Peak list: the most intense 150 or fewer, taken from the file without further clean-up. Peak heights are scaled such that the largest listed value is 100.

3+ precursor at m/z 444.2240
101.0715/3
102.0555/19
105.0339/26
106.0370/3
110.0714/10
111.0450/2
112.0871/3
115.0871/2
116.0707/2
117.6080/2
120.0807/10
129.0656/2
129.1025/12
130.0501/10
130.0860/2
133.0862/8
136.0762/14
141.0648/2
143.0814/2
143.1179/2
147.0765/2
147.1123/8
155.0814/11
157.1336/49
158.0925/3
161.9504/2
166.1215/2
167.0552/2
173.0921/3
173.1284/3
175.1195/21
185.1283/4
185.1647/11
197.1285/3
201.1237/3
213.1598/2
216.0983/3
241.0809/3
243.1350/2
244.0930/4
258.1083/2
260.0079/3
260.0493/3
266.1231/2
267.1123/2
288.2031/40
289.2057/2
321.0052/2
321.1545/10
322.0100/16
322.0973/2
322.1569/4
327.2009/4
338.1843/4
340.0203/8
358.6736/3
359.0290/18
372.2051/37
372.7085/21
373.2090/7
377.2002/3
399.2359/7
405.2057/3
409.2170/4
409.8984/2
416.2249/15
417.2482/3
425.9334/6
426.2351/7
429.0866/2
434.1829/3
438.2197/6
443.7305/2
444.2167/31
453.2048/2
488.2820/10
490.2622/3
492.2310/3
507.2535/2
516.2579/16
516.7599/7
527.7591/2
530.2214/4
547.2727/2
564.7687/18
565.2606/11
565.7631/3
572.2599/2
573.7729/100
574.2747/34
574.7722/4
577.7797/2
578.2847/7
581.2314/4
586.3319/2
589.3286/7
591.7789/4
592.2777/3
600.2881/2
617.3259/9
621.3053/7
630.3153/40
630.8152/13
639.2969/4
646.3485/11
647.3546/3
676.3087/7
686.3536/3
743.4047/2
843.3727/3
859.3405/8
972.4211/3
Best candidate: ALDREEEAELR
P(correct): 0.99
Modifications: none | Elemental formula: C54H91N17O22 | Explained intensity: 47% | Bond coverage: 8 of 10 | Measured neutral mass: 1329.650 Da | Order not shown by the fragments: R4-E6
Labelled peaks: 175.12 is y1; 288.20 is y2; 417.25 is y3; 488.28 is y4; 617.33 is y5; 516.26 is y8(2+); 573.77 is y9(2+); 630.32 is y10(2+); 185.13 is b2; 158.09 is y1-NH3; 399.24 is y3-H2O; 507.25 is y8-H2O(2+); 564.77 is y9-H2O(2+); 565.26 is y9-NH3(2+); 621.31 is y10-H2O(2+); 157.13 is a2; 438.22 is p-H2O(3+); 243.14 is internal EL; 530.22 is internal DREE; 102.06 is Imm-E; 112.09 is Imm-R-NH3; 289.21 is y2 M+1; 516.76 is y8(2+) M+1; 565.76 is y9-NH3(2+) M+1; 574.27 is y9(2+) M+1; 574.77 is y9(2+) M+2; 630.82 is y10(2+) M+1

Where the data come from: The sample derives from Homo sapiens. Sample details: material: colorectal tissue, microdissected cells (FFPE); clinical group: cancer. Protease used: trypsin. Tandem mass spectra were obtained by HCD.